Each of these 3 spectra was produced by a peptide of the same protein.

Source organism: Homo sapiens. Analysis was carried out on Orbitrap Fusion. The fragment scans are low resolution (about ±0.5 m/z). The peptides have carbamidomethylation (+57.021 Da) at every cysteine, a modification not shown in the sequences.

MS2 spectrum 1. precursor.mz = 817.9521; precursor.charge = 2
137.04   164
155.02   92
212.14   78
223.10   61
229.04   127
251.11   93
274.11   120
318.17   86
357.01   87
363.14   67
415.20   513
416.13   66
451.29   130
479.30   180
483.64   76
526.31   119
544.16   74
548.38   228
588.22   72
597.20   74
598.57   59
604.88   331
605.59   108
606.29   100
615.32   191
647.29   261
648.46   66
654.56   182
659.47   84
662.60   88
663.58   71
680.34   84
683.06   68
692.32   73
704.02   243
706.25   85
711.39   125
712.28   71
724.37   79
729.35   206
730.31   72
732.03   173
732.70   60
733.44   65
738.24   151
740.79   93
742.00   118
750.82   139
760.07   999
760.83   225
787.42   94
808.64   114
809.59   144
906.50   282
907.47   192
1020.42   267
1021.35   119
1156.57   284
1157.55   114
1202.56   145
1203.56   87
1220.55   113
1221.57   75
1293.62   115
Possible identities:
- VELHK(+8.01)NPEK(+8.01)EPYK(+8.01) (0.99)
Explained peaks:
* 155.02 = y1
* 318.17 = y2
* 415.20 = y3
* 544.16 = y4
* 680.34 = y5
* 906.50 = y7
* 1020.42 = y8
* 1156.57 = y9
* 1293.62 = y10
* 647.29 = y10(2+)
* 704.02 = y11(2+)
* 229.04 = b2
* 479.30 = b4
* 615.32 = b5
* 729.35 = b6
* 1220.55 = b10
* 659.47 = b11(2+)
* 137.04 = y1-18
* 526.31 = y4-18
* 212.14 = b2-17
* 597.20 = b5-18
* 711.39 = b6-18
* 1202.56 = b10-18
* 451.29 = a4
* 416.13 = y3 iso1
* 730.31 = b6 iso1
* 907.47 = y7 iso1
* 1021.35 = y8 iso1
* 1157.55 = y9 iso1
* 1221.57 = b10 iso1

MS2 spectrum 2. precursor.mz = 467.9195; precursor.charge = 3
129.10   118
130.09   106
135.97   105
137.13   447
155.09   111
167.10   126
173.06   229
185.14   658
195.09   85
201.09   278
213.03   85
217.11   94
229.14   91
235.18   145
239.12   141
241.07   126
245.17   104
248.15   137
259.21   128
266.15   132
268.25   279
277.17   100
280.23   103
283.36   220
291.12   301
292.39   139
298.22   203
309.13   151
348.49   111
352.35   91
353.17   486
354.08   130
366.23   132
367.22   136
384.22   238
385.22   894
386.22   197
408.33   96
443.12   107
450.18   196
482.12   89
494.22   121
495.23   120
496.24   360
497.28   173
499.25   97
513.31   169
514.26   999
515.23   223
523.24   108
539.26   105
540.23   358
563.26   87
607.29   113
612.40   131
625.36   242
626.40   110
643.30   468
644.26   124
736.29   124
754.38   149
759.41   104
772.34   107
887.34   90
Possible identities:
- K(+8.01)K(+8.01)ELDEEESIR(+10.01) (0.98)
Explained peaks:
* 185.14 = y1
* 298.22 = y2
* 385.22 = y3
* 514.26 = y4
* 643.30 = y5
* 772.34 = y6
* 887.34 = y7
* 137.13 = b2(2+)
* 759.41 = b6
* 167.10 = y1-18
* 280.23 = y2-18
* 367.22 = y3-18
* 496.24 = y4-18
* 384.22 = b3-18
* 245.17 = a2
* 386.22 = y3 iso1
* 515.23 = y4 iso1
* 644.26 = y5 iso1

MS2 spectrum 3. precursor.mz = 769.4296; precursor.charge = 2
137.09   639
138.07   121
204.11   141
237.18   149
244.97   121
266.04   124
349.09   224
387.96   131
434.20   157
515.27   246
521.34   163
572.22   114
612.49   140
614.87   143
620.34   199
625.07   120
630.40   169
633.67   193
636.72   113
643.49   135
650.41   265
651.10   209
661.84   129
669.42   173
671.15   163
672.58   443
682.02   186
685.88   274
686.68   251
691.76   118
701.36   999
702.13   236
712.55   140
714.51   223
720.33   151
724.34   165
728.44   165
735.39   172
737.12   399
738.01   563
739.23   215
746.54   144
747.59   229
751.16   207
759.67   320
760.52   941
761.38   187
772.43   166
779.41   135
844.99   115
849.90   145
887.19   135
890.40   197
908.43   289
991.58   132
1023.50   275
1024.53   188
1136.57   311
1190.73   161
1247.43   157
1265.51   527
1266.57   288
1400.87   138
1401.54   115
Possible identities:
- K(+8.01)K(+8.01)ELDEEESIR(+10.01)K(+8.01) (0.99)
Explained peaks:
* 434.20 = y3
* 521.34 = y4
* 650.41 = y5
* 779.41 = y6
* 908.43 = y7
* 1023.50 = y8
* 1136.57 = y9
* 1265.51 = y10
* 701.36 = y11(2+)
* 515.27 = b4
* 630.40 = b5
* 137.09 = y1-18
* 760.52 = prec-18(2+)
* 1024.53 = y8 iso1
* 1266.57 = y10 iso1

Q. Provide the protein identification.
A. KIF-binding protein (KIFBP, Q96EK5).

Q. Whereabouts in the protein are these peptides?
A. VELHKNPEKEPYK (22-34), KKELDEEESIR (349-359), KKELDEEESIRK (349-360).

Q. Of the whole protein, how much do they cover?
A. The peptides cover 25 of the 621 residues, i.e. 4%.